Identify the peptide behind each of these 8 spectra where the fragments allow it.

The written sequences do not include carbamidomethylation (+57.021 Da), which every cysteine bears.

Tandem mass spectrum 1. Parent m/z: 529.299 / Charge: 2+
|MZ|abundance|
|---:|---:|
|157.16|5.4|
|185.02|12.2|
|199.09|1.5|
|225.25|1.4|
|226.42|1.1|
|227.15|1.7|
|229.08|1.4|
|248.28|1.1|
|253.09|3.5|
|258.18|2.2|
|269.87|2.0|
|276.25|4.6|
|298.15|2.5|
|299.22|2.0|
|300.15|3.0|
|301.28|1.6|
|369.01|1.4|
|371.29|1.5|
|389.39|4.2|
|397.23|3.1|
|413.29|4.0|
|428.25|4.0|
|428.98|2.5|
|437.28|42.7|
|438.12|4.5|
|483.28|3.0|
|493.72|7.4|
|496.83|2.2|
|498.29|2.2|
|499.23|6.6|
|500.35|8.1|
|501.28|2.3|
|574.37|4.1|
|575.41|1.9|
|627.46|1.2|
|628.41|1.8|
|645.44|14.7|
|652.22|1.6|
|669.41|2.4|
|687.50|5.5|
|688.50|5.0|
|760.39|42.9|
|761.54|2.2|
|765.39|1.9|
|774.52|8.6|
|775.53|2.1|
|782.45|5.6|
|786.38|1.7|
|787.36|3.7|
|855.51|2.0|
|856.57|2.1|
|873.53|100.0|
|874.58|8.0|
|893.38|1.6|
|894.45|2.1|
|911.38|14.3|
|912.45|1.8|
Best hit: AILDQQLEK, probability 99%
Monoisotopic mass: 1056.5815 Da | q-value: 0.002 | Source protein: Uncharacterized RNA pseudouridine synthase YhcT (yhcT, P54604) | Position in protein: 155-163 | Residues the ladder does not order: A1-I2
Identified fragments: 157.16 a2 | 185.02 b2 | 258.18 y2-H2O | 276.25 y2 | 298.15 b3 | 389.39 y3 | 413.29 b4 | 437.28 y7++ | 499.23 y4-H2O | 500.35 y4-NH3 | 501.28 y4-NH3 isotope | 645.44 y5 | 669.41 b6 | 760.39 y6 | 761.54 y6 isotope | 782.45 b7 | 855.51 y7-H2O | 856.57 y7-NH3 | 873.53 y7 | 874.58 y7 isotope | 894.45 b8-NH3 | 911.38 b8 | 912.45 b8 isotope

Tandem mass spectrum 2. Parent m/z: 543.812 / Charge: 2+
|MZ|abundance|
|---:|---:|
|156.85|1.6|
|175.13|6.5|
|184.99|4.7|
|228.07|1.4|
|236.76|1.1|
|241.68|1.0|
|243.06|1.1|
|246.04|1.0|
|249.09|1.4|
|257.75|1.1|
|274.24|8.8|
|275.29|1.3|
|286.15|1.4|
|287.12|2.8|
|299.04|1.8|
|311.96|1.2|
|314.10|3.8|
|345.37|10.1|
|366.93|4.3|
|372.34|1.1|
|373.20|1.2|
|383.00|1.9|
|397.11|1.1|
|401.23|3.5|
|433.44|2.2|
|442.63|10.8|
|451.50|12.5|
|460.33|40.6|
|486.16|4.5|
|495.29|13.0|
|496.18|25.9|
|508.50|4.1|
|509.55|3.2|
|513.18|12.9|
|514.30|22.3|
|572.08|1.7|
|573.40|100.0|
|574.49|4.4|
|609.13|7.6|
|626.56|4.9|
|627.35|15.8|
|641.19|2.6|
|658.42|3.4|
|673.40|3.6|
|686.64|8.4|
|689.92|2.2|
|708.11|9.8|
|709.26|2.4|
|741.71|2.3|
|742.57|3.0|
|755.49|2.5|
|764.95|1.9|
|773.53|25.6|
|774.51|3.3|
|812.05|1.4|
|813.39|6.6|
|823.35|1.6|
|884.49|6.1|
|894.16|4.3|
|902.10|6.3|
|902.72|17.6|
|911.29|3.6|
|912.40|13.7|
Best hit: ALQ(+0.98)SILDAVR, probability 99%
Monoisotopic mass: 1085.6081 Da | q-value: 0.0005 | Source protein: Ribonuclease R (rnr, O32231) | Position in protein: 508-517 | Residues the ladder does not order: none
Identified fragments: 175.13 y1 | 184.99 b2 | 274.24 y2 | 314.10 b3 | 345.37 y3 | 401.23 b4 | 460.33 y4 | 496.18 b5-H2O | 508.50 y9++ | 514.30 b5 | 573.40 y5 | 574.49 y5 isotope | 627.35 b6 | 686.64 y6 | 742.57 b7 | 755.49 y7-H2O | 773.53 y7 | 774.51 y7 isotope | 813.39 b8 | 902.72 y8 | 912.40 b9

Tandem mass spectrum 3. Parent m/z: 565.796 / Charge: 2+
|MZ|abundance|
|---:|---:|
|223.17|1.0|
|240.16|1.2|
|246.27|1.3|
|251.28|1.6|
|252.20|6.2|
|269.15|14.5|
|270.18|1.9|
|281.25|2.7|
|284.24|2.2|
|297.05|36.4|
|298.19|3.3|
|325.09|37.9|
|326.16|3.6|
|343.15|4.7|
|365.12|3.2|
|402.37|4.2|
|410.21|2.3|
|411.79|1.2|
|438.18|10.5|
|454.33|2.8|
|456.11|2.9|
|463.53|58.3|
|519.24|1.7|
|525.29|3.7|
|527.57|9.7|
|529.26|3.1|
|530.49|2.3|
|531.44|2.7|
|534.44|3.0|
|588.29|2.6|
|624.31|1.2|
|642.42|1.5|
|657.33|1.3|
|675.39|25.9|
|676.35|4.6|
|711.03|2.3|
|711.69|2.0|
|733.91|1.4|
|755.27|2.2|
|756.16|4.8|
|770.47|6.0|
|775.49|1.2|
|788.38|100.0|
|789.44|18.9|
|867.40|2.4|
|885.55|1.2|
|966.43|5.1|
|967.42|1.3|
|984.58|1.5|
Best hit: (+42.01)-YHLSGEGVVK, probability 85%
Monoisotopic mass: 1129.5768 Da | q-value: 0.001 | Source protein: Enolase (eno, P37869) | Position in protein: 256-265 | Residues the ladder does not order: G7-K10
Identified fragments: 325.09 b2-H2O | 343.15 b2 | 402.37 y4 | 438.18 b3-H2O | 456.11 b3 | 463.53 y9++ | 525.29 b4-H2O | 531.44 y5 | 588.29 y6 | 675.39 y7 | 676.35 y7 isotope | 770.47 y8-H2O | 788.38 y8 | 789.44 y8 isotope | 867.40 b8-H2O | 966.43 b9-H2O | 967.42 b9-H2O isotope

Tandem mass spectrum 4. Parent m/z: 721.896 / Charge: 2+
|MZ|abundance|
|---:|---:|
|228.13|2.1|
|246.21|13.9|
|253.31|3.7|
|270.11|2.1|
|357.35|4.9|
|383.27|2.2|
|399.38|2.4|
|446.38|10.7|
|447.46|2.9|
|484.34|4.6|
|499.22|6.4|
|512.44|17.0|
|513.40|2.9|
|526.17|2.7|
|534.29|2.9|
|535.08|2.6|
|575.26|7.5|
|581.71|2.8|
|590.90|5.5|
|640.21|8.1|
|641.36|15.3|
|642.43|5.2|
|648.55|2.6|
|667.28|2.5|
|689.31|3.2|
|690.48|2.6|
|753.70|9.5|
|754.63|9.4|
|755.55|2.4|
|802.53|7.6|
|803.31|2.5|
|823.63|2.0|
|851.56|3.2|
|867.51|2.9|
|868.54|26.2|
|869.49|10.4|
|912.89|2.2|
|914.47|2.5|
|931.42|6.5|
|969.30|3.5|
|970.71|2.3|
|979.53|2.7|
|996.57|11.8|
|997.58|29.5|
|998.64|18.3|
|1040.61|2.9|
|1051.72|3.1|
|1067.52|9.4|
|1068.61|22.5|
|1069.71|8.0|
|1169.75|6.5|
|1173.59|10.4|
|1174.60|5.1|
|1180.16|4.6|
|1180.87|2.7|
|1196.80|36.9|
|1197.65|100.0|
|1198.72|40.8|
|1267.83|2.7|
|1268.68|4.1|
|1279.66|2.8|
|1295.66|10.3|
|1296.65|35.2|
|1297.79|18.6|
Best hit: LRLEQ(+0.98)LNEAEVK, probability 75%; alternatively LRLEQLN(+0.98)EAEVK, probability 25%
Source protein: Repressor Rok (rok, O34857) | Position in protein: 10-21
Identified fragments under the best match: 228.13 y2-H2O | 246.21 y2 | 253.31 b2-NH3 | 270.11 b2 | 357.35 y3-H2O | 383.27 b3 | 446.38 y4 | 447.46 y4 isotope | 484.34 a4 | 512.44 b4 | 513.40 b4 isotope | 575.26 y5 | 641.36 b5 | 642.43 b5 isotope | 689.31 y6 | 802.53 y7 | 851.56 b7-NH3 | 868.54 b7 | 869.49 b7 isotope | 914.47 y8-NH3 | 931.42 y8 | 979.53 b8-H2O | 997.58 b8 | 998.64 b8 isotope | 1040.61 a9 | 1051.72 b9-NH3 | 1068.61 b9 | 1069.71 b9 isotope | 1169.75 a10 | 1173.59 y10 | 1174.60 y10 isotope | 1197.65 b10 | 1198.72 b10 isotope | 1268.68 a11 | 1279.66 b11-NH3 | 1296.65 b11 | 1297.79 b11 isotope

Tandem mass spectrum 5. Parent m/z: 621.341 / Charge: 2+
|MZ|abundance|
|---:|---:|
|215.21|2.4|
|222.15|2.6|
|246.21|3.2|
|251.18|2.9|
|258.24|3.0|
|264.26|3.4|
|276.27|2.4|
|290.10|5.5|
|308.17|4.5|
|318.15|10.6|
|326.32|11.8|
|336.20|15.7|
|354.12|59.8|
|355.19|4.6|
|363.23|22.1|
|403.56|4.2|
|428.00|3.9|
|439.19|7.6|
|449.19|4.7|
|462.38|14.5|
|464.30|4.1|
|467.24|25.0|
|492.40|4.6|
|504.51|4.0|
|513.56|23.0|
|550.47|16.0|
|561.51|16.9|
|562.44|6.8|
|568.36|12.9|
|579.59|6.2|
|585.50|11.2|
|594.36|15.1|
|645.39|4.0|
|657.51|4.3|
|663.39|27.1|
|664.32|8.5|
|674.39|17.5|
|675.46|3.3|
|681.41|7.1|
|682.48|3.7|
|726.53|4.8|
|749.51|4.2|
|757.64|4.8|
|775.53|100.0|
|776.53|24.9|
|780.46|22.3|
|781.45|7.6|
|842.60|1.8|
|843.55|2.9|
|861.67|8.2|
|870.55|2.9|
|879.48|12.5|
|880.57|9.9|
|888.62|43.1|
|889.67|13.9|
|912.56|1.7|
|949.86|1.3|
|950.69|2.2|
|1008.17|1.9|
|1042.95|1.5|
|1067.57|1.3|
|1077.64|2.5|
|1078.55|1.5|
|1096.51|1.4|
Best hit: (+27.99)-TSHITIVVSEK, probability 90%
Monoisotopic mass: 1240.6663 Da | Source protein: Large ribosomal subunit protein uL22 (rplV, P42060) | Position in protein: 100-110 | Residues the ladder does not order: T1-S2, E10-K11
Identified fragments: 258.24 y2-H2O | 276.27 y2 | 326.32 a3 | 336.20 b3-H2O | 354.12 b3 | 355.19 b3 isotope | 363.23 y3 | 439.19 a4 | 449.19 b4-H2O | 462.38 y4 | 467.24 b4 | 513.56 y9++ | 561.51 y5 | 562.44 y5 isotope | 568.36 b5 | 657.51 y6-NH3 | 663.39 b6-H2O | 664.32 b6-H2O isotope | 674.39 y6 | 675.46 y6 isotope | 681.41 b6 | 682.48 b6 isotope | 775.53 y7 | 776.53 y7 isotope | 780.46 b7 | 781.45 b7 isotope | 870.55 y8-H2O | 879.48 b8 | 888.62 y8 | 889.67 y8 isotope | 1077.64 b10-H2O

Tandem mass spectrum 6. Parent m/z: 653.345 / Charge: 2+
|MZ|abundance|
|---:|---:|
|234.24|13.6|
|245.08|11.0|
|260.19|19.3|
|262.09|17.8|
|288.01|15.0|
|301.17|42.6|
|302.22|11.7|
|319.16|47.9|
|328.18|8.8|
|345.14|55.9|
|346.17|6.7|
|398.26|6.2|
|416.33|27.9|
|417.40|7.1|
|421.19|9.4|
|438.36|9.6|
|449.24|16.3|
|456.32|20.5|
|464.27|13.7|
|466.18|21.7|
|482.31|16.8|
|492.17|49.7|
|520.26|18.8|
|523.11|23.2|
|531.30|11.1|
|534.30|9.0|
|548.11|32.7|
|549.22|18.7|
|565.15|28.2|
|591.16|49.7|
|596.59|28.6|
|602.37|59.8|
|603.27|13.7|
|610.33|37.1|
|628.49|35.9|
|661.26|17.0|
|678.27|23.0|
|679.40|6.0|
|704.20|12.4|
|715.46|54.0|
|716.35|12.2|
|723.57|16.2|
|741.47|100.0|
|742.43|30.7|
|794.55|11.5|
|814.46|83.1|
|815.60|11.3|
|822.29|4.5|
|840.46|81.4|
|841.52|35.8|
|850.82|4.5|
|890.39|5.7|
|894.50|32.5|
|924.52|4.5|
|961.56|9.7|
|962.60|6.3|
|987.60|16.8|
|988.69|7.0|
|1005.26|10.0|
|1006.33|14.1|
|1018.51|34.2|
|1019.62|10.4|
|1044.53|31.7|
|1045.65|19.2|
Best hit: unassigned

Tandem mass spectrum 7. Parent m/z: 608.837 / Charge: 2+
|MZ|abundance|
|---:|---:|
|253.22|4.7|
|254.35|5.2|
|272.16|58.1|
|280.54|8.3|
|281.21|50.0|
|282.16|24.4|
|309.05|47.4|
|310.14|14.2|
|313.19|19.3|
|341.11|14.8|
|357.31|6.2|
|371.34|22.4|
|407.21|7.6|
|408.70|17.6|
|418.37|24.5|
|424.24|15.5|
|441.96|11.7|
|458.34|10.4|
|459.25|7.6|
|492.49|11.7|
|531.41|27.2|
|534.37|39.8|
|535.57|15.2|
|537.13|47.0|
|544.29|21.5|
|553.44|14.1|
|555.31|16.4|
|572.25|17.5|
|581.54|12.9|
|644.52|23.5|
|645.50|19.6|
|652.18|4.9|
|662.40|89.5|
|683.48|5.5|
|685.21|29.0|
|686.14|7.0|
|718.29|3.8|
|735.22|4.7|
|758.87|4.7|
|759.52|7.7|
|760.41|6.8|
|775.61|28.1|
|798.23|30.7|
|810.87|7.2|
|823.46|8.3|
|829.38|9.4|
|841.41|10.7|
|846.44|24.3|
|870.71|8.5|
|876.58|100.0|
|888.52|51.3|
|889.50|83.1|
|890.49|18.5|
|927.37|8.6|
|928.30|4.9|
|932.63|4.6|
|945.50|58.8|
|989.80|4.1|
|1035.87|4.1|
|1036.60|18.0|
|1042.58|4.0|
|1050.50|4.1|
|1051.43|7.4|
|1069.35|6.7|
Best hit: (+42.01)-QGITIQYVPR, probability 90%
Monoisotopic mass: 1215.6612 Da | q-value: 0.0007 | Source protein: Putative TrmH family tRNA/rRNA methyltransferase YacO (yacO, Q06753) | Position in protein: 48-57 | Residues the ladder does not order: Q1-I3
Identified fragments: 254.35 y2-H2O | 272.16 y2 | 313.19 a3 | 341.11 b3 | 371.34 y3 | 424.24 b4-H2O | 534.37 y4 | 535.57 y4 isotope | 555.31 b5 | 662.40 y5 | 683.48 b6 | 775.61 y6 | 829.38 b7-NH3 | 846.44 b7 | 876.58 y7 | 945.50 b8 | 1042.58 b9

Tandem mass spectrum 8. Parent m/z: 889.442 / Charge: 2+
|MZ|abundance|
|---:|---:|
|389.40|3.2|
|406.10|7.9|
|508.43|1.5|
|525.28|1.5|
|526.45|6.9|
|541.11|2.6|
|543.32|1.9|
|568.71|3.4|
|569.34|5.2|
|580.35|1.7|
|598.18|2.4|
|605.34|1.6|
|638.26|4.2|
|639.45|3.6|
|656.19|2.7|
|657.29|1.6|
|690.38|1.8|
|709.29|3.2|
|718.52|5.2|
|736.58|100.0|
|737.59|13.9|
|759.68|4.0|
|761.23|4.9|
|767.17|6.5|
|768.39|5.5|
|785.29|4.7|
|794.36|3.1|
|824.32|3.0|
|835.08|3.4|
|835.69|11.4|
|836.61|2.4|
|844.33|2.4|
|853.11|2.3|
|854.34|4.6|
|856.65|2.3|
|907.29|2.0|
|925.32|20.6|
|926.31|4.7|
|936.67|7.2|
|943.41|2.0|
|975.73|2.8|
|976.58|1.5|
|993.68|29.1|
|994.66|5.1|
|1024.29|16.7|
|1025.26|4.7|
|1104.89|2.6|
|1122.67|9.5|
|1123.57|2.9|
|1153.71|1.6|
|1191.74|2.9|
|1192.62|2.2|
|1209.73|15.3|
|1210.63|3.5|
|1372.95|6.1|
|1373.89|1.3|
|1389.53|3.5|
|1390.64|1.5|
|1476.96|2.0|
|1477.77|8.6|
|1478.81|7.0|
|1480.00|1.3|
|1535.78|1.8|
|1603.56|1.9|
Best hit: (+26.02)-SEYYSEGTVPLHTLR, probability 85%
Monoisotopic mass: 1776.8683 Da | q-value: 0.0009 | Source protein: Small ribosomal subunit protein uS3 (rpsC, P21465) | Position in protein: 164-178 | Residues the ladder does not order: S1-Y3, T13-R15
Identified fragments: 389.40 y3 | 526.45 y4 | 569.34 b4 | 638.26 b5-H2O | 639.45 y5 | 718.52 y6-H2O | 736.58 y6 | 737.59 y6 isotope | 785.29 b6 | 824.32 b7-H2O | 835.69 y7 | 836.61 y7 isotope | 925.32 b8-H2O | 926.31 b8-H2O isotope | 936.67 y8 | 975.73 y9-H2O | 993.68 y9 | 994.66 y9 isotope | 1122.67 y10 | 1123.57 y10 isotope | 1191.74 y11-H2O | 1192.62 y11-H2O isotope | 1209.73 y11 | 1210.63 y11 isotope | 1372.95 y12 | 1373.89 y12 isotope

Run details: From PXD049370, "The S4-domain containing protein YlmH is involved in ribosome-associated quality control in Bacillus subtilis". The sample was sourced from Bacillus subtilis subsp. subtilis str. 168. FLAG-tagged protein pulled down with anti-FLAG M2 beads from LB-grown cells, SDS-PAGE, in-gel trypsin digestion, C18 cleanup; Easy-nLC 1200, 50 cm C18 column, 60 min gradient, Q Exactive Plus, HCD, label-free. Proteolytic enzyme: trypsin. The instrument in this experiment was Q Exactive Plus. Fragment m/z values are accurate only to about 0.5.